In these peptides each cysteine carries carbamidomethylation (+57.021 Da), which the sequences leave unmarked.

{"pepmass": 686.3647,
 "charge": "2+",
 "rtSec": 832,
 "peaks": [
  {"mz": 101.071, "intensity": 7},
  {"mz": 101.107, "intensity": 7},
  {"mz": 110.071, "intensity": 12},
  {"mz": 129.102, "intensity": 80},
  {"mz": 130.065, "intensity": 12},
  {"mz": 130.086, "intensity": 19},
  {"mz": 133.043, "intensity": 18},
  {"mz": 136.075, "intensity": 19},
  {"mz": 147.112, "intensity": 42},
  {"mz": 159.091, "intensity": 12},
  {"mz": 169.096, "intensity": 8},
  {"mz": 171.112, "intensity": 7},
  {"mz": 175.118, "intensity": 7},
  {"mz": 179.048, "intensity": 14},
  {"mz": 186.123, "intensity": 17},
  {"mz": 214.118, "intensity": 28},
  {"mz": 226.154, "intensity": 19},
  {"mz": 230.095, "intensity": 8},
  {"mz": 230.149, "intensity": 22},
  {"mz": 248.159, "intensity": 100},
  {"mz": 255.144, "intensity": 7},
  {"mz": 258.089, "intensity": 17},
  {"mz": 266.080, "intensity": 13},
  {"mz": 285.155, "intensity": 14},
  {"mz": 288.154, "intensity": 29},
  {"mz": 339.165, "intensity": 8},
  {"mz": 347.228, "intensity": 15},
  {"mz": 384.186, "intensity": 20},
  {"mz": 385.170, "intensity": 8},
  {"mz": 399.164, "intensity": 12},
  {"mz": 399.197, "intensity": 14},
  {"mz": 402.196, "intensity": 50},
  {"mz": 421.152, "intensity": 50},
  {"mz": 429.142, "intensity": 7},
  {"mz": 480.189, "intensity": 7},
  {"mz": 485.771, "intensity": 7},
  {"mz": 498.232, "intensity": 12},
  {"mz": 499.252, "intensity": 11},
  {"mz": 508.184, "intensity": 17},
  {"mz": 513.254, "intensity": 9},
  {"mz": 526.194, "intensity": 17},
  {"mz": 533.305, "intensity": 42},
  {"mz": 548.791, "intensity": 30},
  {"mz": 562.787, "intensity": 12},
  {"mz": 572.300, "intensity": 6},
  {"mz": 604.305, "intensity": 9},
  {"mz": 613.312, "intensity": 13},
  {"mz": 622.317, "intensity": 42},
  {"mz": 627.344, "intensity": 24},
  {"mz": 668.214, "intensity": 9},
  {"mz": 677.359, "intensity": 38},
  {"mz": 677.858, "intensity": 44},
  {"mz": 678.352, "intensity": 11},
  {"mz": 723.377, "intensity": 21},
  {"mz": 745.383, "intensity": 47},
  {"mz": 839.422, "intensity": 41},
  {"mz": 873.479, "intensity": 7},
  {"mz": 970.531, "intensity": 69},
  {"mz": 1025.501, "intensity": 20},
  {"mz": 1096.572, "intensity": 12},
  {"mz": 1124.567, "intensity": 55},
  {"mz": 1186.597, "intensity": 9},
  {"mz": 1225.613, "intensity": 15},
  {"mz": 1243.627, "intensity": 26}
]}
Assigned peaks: a1 101.107 | y1-18 129.102 | y1-17 130.086 | y1 147.112 | imm W 159.091 | b2-17 169.096 | b2 186.123 | internal-PK 226.154 | y2-18 230.149 | y2 248.159 | b3-18 255.144 | y3 347.228 | b4-18 384.186 | b4-17 385.170 | internal-PDW 399.164 | b4 402.196 | y8^2 485.771 | internal-PDWV 498.232 | b5 499.252 | b9^2 513.254 | y4 533.305 | b10^2 562.787 | b11-18^2 604.305 | b11^2 613.312 | y11^2 622.317 | b6 627.344 | precursor-18^2 677.359 | precursor-18^2 M+1 677.858 | internal-PKPDWV 723.377 | y6 745.383 | b8 839.422 | y7 873.479 | y8 970.531 | b9 1025.501 | a10 1096.572 | b10 1124.567 | y10 1186.597 | b11 1225.613 | y11 1243.627
ID: KGSEPKPDWVTK - confident, 99%
Chemical formula: C62H98N16O19
Explained intensity: 73%
Cleavages seen: 9 of 11
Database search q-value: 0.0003
Protein match: RNA-binding protein 25-like isoform X1 (LOC116309075, A0A6P8J6Q8)
Residues: 342-353
Measured neutral mass: 1370.715 Da

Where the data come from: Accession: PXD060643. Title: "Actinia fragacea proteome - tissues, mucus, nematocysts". organism=Actinia fragacea. Recorded for this sample: extract: SDT buffer protein extract, trypsin digest. Enzymatic digestion was performed using trypsin. Acquired on Q Exactive HF.